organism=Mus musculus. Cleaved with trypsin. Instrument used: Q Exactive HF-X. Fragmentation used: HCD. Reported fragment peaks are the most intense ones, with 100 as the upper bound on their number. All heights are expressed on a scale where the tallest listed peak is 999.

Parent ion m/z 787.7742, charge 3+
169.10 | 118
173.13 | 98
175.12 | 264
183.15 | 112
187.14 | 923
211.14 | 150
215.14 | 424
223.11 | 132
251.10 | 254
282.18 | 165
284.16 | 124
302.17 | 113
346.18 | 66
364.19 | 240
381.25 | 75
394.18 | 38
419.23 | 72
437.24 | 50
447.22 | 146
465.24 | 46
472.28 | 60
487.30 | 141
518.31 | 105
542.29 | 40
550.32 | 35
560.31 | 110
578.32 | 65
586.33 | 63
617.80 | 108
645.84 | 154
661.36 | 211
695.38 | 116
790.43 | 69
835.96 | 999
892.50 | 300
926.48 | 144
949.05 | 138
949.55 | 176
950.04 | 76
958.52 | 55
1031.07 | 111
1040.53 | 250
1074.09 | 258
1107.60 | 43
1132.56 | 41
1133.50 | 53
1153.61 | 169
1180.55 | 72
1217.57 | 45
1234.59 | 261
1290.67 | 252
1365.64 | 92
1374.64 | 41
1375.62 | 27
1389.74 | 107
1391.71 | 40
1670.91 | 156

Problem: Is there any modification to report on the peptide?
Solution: No, nothing to report.

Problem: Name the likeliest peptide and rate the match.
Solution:
- TLSYLLPAIVHINHQPFLER (prob. 0.99)

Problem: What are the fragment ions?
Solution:
ion	m/z
y14²⁺	835.96
a2	187.14
b2	215.14
y15²⁺	892.50
y1	175.12
y18²⁺	1074.09
int SY	251.10
y10	1290.67
y8	1040.53
int LSY	364.19
y5	661.36
y16²⁺ 13C	949.55
y9	1153.61
int LPA	282.18
y14	1670.91
y10²⁺	645.84
int LP	211.14
b4-H2O	447.22
y7	926.48
y16²⁺	949.05
int SY-CO	223.11
b3-H2O	284.16
int PA	169.10
y11²⁺	695.38
b3	302.17
int LP-CO	183.15
b5-H2O	560.31
y11	1389.74
int PAIVH	518.31
int PAIV	381.25
int LSY-H2O	346.18
b5	578.32
a4	437.24
b4	465.24
a5	550.32